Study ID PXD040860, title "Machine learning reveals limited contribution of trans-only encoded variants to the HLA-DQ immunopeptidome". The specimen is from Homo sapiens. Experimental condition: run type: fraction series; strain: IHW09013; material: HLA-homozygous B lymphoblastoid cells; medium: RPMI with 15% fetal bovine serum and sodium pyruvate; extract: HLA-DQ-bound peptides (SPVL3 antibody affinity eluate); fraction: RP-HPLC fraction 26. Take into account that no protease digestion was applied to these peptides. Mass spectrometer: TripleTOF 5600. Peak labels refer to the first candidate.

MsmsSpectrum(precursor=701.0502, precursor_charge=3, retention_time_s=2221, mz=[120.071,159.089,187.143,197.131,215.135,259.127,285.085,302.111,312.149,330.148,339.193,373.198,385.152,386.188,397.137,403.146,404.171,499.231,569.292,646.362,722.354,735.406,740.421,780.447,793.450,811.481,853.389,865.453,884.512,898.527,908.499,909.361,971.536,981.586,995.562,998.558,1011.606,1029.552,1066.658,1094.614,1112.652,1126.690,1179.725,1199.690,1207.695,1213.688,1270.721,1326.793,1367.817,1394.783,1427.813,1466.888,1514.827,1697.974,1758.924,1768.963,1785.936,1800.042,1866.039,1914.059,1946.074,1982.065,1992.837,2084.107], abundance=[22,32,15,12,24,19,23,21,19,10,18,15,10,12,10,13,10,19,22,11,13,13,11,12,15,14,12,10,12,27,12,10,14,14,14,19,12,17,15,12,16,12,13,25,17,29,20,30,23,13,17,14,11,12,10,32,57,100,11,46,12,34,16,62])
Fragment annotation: y4 (373.198) | y9 (998.558) | y10 (1126.690) | y11 (1213.688) | y12 (1326.793) | y13 (1427.813) | y14 (1514.827) | y15^2 (793.450) | y17 (1800.042) | b2 (302.111) | b3 (403.146) | b16 (1785.936) | b18 (1982.065) | b3-H2O (385.152) | b13-H2O^2 (735.406) | b16-NH3 (1768.963) | imm. W (159.089)
Rank 1: WDTLASTLSKVREQLGPVT [99%]
Modified residues: none | Formula: C93H153N25O30 | Calculated mass: 2100.1215 Da | Precursor mass error: +3.4 ppm | Cleavages seen: 12 of 18 | Observed mass: 2100.129 Da | Residues whose order the peaks leave open: W1-D2, V11-L15, P17-V18